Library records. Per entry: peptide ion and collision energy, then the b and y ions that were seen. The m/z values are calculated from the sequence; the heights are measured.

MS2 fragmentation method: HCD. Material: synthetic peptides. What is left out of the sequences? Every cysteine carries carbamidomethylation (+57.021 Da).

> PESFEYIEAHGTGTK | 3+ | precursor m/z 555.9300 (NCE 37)
147.113	999 <y1>
227.103	636 <b2>
300.659	183 <y6^2>
314.135	276 <b3>
457.241	151 <y9^2>
463.251	533 <y5>
590.246	224 <b5>
600.310	476 <y6>
671.347	473 <y7>
720.344	156 <y13^2>
753.309	157 <b6>
800.390	602 <y8>
913.474	281 <y9>
1076.537	293 <y10>
1205.580	136 <y11>

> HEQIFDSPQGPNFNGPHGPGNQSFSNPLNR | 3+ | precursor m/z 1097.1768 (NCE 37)
175.119	228 <y1>
267.109	999 <b2>
289.162	85 <y2>
395.167	468 <b3>
499.299	460 <y4>
508.251	350 <b4>
613.342	109 <y5>
655.320	76 <b5>
700.374	144 <y6>
762.869	51 <y14^2>
770.347	175 <b6>
811.395	47 <y15^2>
834.874	29 <b15^2>
839.906	74 <y16^2>
847.442	103 <y7>
857.379	139 <b7>
934.474	197 <y8>
970.462	31 <y18^2>
1062.533	95 <y9>
1076.009	84 <y20^2>
1082.490	62 <b9>
1104.520	150 <y21^2>
1139.512	42 <b10>
1176.576	42 <y10>
1217.076	110 <y23^2>
1233.597	56 <y11>
1260.592	101 <y24^2>
1330.650	418 <y12>
1350.607	45 <b12>
1387.671	523 <y13>
1391.640	28 <y26^2>
1524.730	95 <y14>
1621.783	66 <y15>
1678.804	77 <y16>
1792.847	52 <y17>

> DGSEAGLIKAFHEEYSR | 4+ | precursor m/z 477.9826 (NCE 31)
173.056	297 <b2>
175.119	145 <y1>
260.088	54 <b3>
262.151	117 <y2>
389.524	20 <y9^3>
410.683	335 <y6^2>
425.214	360 <y3>
427.219	153 <y10^3>
464.914	74 <y11^3>
483.921	480 <y12^3>
507.600	759 <y13^3>
519.736	420 <y8^2>
545.282	310 <b11^2>
550.614	135 <y14^3>
554.257	447 <y4>
579.625	116 <y15^3>
583.783	999 <y9^2>
598.632	25 <y16^3>
640.325	578 <y10^2>
683.299	702 <y5>
696.867	102 <y11^2>
725.378	534 <y12^2>
760.896	465 <y13^2>
820.358	346 <y6>
825.418	70 <y14^2>
967.427	218 <y7>
1038.464	381 <y8>
1166.559	112 <y9>
1279.643	20 <y10>

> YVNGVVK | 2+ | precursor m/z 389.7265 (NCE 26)
147.113	90 <y1>
246.181	246 <y2>
258.661	1 <y5^2>
263.139	157 <b2>
308.195	7 <y6^2>
345.250	21 <y3>
377.182	13 <b3>
402.271	106 <y4>
434.203	20 <b4>
516.314	999 <y5>
533.272	17 <b5>
615.382	433 <y6>

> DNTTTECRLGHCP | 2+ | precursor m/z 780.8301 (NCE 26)
116.071	31 <y1>
230.077	55 <b2>
276.101	210 <y2>
331.125	39 <b3>
413.160	47 <y3>
432.173	18 <b4>
470.182	46 <y4>
615.771	45 <y10^2>
643.283	178 <b11^2>
666.295	94 <y11^2>
723.298	999 <b12^2>
739.367	31 <y6>
899.397	89 <y7>
978.395	22 <b8>
1028.440	68 <y8>
1091.479	37 <b9>
1129.488	93 <y9>
1148.500	77 <b10>
1230.535	63 <y10>
1285.559	113 <b11>